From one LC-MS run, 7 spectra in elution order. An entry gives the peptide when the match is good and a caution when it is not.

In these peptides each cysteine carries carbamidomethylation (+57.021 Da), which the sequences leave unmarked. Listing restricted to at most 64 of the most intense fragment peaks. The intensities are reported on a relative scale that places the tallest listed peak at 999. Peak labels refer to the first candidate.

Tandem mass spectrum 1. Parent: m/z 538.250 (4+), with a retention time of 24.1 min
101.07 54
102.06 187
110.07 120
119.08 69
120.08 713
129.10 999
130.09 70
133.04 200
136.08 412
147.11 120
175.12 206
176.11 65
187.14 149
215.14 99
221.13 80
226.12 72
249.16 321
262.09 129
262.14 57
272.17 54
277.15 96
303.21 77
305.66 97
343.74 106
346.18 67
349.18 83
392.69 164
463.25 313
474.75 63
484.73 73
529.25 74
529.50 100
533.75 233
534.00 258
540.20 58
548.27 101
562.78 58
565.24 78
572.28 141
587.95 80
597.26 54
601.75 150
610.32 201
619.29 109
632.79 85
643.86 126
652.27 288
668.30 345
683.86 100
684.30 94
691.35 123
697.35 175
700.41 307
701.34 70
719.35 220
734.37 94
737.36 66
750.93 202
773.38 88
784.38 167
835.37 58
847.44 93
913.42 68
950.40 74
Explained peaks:
175.12: y1
303.21: y2
463.25: y3
610.32: y4
305.66: y4²⁺
697.35: y5
349.18: y5²⁺
784.38: y6
392.69: y6²⁺
913.42: y7
601.75: y9²⁺
652.27: y10²⁺
484.73: y15⁴⁺
572.28: b5
719.35: b6
847.44: b7
474.75: b8²⁺
619.29: b10²⁺
701.34: b6-H2O
835.37: b14-H2O²⁺
691.35: a6
533.75: prec-H2O⁴⁺
534.00: prec-NH3⁴⁺
262.09: int. TC
102.06: imm(E)
120.08: imm(F)
133.04: imm(C(cam))
Putative peptide: VDRSNFKTCEESSFCKR (prob. 0.99)
Calculated mass: 2148.9681 Da; Organism: Homo sapiens

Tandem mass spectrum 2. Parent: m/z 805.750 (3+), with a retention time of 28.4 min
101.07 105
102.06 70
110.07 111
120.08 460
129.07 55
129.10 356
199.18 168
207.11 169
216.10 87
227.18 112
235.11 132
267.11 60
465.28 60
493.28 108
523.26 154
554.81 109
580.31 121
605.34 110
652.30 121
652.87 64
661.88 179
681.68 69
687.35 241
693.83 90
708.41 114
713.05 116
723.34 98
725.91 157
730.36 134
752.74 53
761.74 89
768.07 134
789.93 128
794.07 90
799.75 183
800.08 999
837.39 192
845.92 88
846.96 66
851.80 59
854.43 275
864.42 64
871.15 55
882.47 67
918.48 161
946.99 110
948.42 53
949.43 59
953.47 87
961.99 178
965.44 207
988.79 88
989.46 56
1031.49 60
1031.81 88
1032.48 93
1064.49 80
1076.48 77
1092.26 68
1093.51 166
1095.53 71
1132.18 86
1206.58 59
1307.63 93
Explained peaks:
523.26: y4
652.30: y5
723.34: y6
837.39: y7
965.44: y8
1093.51: y9
1206.58: y10
1307.63: y11
854.43: y16²⁺
918.48: y17²⁺
961.99: y18²⁺
687.35: y19³⁺
730.36: y20³⁺
227.18: b2
493.28: b4
580.31: b5
708.41: b6
554.81: b11²⁺
605.34: b12²⁺
661.88: b13²⁺
725.91: b14²⁺
789.93: b15²⁺
846.96: b16²⁺
882.47: b17²⁺
946.99: b18²⁺
948.42: y8-NH3
1076.48: y9-NH3
845.92: y16-NH3²⁺
953.47: y18-NH3²⁺
652.87: b13-H2O²⁺
199.18: a2
465.28: a4
799.75: prec-H2O³⁺
800.08: prec-NH3³⁺
129.07: int. GA
216.10: int. AGS
267.11: int. EH
101.07: imm(Q)
102.06: imm(E)
110.07: imm(H)
120.08: imm(F)
949.43: y8-NH3 iso1
Putative peptide: LLEHSKGAGSKTLQQNAESRFN (prob. 0.99)
Calculated mass: 2414.2302 Da; Organism: Homo sapiens

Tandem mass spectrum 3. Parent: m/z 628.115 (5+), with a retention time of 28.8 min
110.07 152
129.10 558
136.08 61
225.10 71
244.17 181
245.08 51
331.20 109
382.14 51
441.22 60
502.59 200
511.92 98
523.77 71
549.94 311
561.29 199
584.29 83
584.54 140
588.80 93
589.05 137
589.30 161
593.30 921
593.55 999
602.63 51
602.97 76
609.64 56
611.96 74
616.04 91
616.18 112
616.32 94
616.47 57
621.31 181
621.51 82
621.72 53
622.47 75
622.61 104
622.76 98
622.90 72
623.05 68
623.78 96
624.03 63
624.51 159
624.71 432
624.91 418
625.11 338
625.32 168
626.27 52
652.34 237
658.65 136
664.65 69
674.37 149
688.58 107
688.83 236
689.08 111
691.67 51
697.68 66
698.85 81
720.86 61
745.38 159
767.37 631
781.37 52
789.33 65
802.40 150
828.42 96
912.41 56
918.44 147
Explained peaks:
244.17: y2
331.20: y3
561.29: y5
674.37: y6
918.44: y8
523.77: y9²⁺
745.38: y13²⁺
802.40: y14²⁺
652.34: b6
767.37: b7
698.85: b14²⁺
511.92: b15³⁺
549.94: b16³⁺
611.96: b17³⁺
664.65: b19³⁺
697.68: b20³⁺
129.10: y1-H2O
624.51: prec-H2O⁵⁺
624.71: prec-NH3⁵⁺
382.14: int. HED
110.07: imm(H)
624.91: prec-NH3⁵⁺ iso1
625.11: prec-NH3⁵⁺ iso2
625.32: prec-NH3⁵⁺ iso3
Putative peptide: SGLKHEDKRGGSGSHNWGTVKDELTESPK (prob. 0.90)
Calculated mass: 3135.5334 Da; Organism: Homo sapiens

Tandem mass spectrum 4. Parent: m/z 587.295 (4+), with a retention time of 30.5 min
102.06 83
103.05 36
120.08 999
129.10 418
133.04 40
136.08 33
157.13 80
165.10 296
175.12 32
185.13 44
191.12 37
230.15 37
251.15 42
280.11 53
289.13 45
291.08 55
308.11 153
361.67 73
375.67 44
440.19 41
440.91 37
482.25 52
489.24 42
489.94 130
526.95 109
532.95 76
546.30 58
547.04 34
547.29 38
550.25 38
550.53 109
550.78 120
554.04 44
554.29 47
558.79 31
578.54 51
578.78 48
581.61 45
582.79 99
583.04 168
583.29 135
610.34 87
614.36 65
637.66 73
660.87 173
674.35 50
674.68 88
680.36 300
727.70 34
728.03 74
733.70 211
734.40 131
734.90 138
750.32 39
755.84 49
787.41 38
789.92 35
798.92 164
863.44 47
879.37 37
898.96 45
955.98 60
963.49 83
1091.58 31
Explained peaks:
614.36: y5
963.49: y8
482.25: y8²⁺
1091.58: y9
546.30: y9²⁺
610.34: y10²⁺
660.87: y11²⁺
440.91: y11³⁺
734.40: y12²⁺
489.94: y12³⁺
798.92: y13²⁺
532.95: y13³⁺
863.44: y14²⁺
898.96: y15²⁺
955.98: y16²⁺
637.66: y16³⁺
680.36: y17³⁺
733.70: y18³⁺
550.53: y18⁴⁺
308.11: b2
550.25: b4
750.32: b6
375.67: b6²⁺
879.37: b7
440.19: b7²⁺
789.92: y13-H2O²⁺
280.11: a2
582.79: prec-H2O⁴⁺
583.04: prec-NH3⁴⁺
230.15: int. TK
289.13: int. CK
102.06: imm(E)
120.08: imm(F)
133.04: imm(C(cam))
136.08: imm(Y)
550.78: y18⁴⁺ iso1
583.29: prec-NH3⁴⁺ iso1
734.90: y12²⁺ iso1
Putative peptide: FCKNAEEFTKKYGEKRPVD (prob. 0.99)
Calculated mass: 2345.1474 Da

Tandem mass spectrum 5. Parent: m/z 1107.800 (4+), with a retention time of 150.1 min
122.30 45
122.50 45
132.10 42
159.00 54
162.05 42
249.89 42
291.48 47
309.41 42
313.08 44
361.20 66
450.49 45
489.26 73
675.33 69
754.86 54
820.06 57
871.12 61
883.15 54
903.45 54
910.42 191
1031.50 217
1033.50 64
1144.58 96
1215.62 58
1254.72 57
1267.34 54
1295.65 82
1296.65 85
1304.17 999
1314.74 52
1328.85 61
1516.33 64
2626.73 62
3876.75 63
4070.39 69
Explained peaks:
361.20: y2
489.26: y3
675.33: y4
903.45: y6
1031.50: y7
1144.58: y8
1215.62: y9
910.42: y14²⁺
Putative peptide: (carb)-EKGGSLPKVEAKFINYVKNCFRMTDQEAIQDLWQWR (prob. 0.60); or something else (prob. 0.40)

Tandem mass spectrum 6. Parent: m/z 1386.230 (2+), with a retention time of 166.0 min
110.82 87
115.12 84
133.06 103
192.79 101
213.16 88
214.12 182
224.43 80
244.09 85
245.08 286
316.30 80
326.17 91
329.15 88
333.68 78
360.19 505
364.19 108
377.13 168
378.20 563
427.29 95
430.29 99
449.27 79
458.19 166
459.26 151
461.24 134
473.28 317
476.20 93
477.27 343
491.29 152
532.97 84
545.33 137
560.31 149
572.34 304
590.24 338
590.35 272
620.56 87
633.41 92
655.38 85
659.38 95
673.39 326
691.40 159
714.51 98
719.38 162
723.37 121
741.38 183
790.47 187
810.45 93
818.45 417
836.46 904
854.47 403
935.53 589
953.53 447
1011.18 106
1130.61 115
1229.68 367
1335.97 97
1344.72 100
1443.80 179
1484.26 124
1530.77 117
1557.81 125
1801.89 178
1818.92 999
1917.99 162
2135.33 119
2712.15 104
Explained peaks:
133.06: y1
377.13: y3
476.20: y4
590.24: y5
1818.92: y16
1917.99: y17
378.20: b3
491.29: b4
590.35: b5
691.40: b6
854.47: b7
953.53: b8
244.09: y2-H2O
245.08: y2-NH3
458.19: y4-H2O
1801.89: y16-NH3
360.19: b3-H2O
473.28: b4-H2O
572.34: b5-H2O
673.39: b6-H2O
836.46: b7-H2O
935.53: b8-H2O
213.16: int. LV
214.12: int. VN
329.15: int. NVD
364.19: int. VTY
459.26: int. YVPV
461.24: int. TYVP
477.27: int. YTLV
Putative peptide: LYTLVTYVPVTTFKNLQTVNVDEN (prob. 0.90)
Calculated mass: 2770.4429 Da; Organism: Homo sapiens

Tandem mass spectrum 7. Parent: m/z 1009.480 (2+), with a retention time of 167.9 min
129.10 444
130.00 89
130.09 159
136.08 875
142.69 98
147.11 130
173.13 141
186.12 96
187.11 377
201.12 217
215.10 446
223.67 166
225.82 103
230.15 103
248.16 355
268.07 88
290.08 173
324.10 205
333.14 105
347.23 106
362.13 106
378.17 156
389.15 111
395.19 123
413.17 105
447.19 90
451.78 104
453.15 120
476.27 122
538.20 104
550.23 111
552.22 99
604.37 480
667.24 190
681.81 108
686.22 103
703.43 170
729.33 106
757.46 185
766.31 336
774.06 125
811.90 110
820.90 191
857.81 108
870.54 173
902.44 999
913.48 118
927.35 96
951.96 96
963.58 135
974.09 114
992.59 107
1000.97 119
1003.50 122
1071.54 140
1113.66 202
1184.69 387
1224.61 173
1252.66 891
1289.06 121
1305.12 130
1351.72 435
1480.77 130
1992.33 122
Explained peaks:
147.11: y1
248.16: y2
347.23: y3
476.27: y4
604.37: y5
703.43: y6
963.58: y8
1252.66: y10
1351.72: y11
1480.77: y12
820.90: y13²⁺
902.44: y14²⁺
215.10: b2
378.17: b3
538.20: b4
667.24: b5
766.31: b6
129.10: y1-H2O
130.09: y1-NH3
230.15: y2-H2O
811.90: y13-H2O²⁺
187.11: a2
1000.97: prec-NH3²⁺
173.13: int. VT-CO
201.12: int. VT
290.08: int. CE
324.10: int. YC
389.15: int. CEV
453.15: int. YCE
550.23: int. CEFL
552.22: int. VYCE
136.08: imm(Y)
Putative peptide: DVYCEVCEFLVKEVTK (prob. 0.90)
Calculated mass: 2016.9537 Da; Organism: Homo sapiens

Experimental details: The analysed material came from Homo sapiens. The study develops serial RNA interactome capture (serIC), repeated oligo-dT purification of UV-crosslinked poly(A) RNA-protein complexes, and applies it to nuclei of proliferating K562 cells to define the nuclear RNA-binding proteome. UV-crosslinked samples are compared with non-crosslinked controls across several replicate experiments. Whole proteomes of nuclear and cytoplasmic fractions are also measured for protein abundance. Sample conditions: strain: K562; material: cytoplasmic fraction; extract: total protein; method: nanoLC-MS/MS Q Exactive Plus, data-dependent; fraction: unfractionated. Tandem mass spectra were obtained by HCD.